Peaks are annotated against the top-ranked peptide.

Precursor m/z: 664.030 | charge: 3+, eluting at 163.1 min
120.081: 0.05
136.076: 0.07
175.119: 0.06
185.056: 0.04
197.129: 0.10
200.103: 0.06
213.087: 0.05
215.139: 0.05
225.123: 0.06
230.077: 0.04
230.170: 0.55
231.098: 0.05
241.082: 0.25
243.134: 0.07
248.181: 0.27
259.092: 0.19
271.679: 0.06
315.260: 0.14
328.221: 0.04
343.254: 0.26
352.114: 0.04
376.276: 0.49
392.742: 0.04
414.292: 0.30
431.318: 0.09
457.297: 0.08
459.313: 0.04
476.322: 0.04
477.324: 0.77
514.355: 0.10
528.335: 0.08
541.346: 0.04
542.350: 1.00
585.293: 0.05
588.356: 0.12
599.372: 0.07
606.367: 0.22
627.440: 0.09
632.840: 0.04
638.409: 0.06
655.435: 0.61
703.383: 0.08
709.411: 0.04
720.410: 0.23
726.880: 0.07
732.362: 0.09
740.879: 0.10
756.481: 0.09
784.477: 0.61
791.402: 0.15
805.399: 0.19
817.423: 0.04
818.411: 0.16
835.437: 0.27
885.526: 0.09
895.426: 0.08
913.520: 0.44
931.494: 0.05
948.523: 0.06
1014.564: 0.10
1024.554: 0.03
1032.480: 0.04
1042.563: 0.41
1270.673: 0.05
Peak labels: y(1) = 376.276, y(2) = 477.324, y(3) = 606.367, y(4) = 720.410, y(5) = 835.437, y(6) = 948.523, b(1) = 343.254, b(2) = 414.292, b(3) = 542.350, b(4) = 655.435, b(5) = 784.477, b(6) = 913.520, b(7) = 1042.563, b(9) = 1270.673, y(2)-H2O = 459.313, y(3)-H2O = 588.356, y(4)-NH3 = 703.383, y(5)-H2O = 817.423, y(5)-NH3 = 818.411, y(6)-NH3 = 931.494, b(4)-NH3 = 638.409, b(7)-H2O = 1024.554, a(1) = 315.260, a(3) = 514.355, a(4) = 627.440, a(5) = 756.481, a(6) = 885.526, a(7) = 1014.564, int(AQ) = 200.103, int(ET-H2O) = 213.087, int(LE-CO) = 215.139, int(LE-H2O) = 225.123, int(DN) = 230.077, int(ET) = 231.098, int(EE-H2O) = 241.082, int(LE) = 243.134, int(EE) = 259.092, whole tag = 230.170
Assignment: [TMT6plex]-IAQLEEQ[Deamidated]LDNETK[TMT6plex] (confidence 0.99)
Elemental formula: C80[13C]8H146N18[15N]2O31; Matched intensity: 80%; Bonds covered: 12 of 12; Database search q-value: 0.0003; Protein: Myosin-9 (MYH9, P35579); Residues: 1816-1828; Observed mass: 1989.068 Da; Stretches of unproven order: none

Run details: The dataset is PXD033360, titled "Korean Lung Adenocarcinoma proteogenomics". The sample under study is from Homo sapiens. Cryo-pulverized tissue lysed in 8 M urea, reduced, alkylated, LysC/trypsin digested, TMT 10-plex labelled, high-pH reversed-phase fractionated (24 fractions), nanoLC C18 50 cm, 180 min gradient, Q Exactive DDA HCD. The sample: material: lung tissue; clinical group: never-smoker lung adenocarcinoma without EGFR or ALK alteration; extract: tryptic peptides, high-pH reversed-phase fraction, global proteome; fraction: 18. The digesting enzyme was trypsin. Precursors were fragmented using HCD; instrument: Q Exactive.